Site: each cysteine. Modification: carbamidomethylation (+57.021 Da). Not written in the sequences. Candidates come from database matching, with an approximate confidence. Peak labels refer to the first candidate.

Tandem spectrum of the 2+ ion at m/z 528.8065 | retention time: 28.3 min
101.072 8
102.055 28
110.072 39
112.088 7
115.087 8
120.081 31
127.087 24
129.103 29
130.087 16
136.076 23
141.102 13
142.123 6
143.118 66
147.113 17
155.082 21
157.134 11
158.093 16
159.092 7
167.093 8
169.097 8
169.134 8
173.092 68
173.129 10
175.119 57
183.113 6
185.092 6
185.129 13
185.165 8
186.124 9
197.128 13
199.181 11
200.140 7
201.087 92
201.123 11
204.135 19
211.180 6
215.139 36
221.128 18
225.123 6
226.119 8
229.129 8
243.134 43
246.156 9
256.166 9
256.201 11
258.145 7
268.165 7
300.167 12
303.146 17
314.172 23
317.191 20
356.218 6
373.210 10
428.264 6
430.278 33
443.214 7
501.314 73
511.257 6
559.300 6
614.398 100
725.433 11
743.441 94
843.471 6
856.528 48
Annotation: E immonium at 102.055, R-NH3 immonium at 112.088, internal LA-CO at 157.134, y1-NH3 at 158.093, a2 at 173.092, y1 at 175.119, internal LA at 185.129, b2 at 201.087, internal EI-CO at 215.139, internal EI-H2O at 225.123, y2-NH3 at 229.129, internal EI at 243.134, y2 at 246.156, internal ALA at 256.166, y3-NH3 at 300.167, b3 at 314.172, y3 at 317.191, internal IEL at 356.218, y4 at 430.278, b4 at 443.214, y5 at 501.314, y6 at 614.398, y7-H2O at 725.433, y7 at 743.441, y8 at 856.528
Sequences that fit:
- AEIELALAAR [99%]
Mods: none | Molecular formula: C46H81N13O15 | Share of listed intensity explained: 61% | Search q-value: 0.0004 | Order not fixed by the main ion series: A1-E2

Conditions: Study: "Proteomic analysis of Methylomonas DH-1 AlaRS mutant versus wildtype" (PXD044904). The sample derives from Methylomonas sp. The study asks why a single-point mutation (L219M) in alanyl-tRNA synthetase raises lactate tolerance in the methanotroph Methylomonas sp. DH-1. Whole-cell proteomes of strains carrying wild-type AlaRS or AlaRS L219M were compared under normal growth and lactate stress. Experimental condition: strain: DH-1; material: cells; medium: nitrate mineral salts medium with 20% methane. The sample was digested using trypsin. Spectra were recorded on Q Exactive Plus using HCD fragmentation.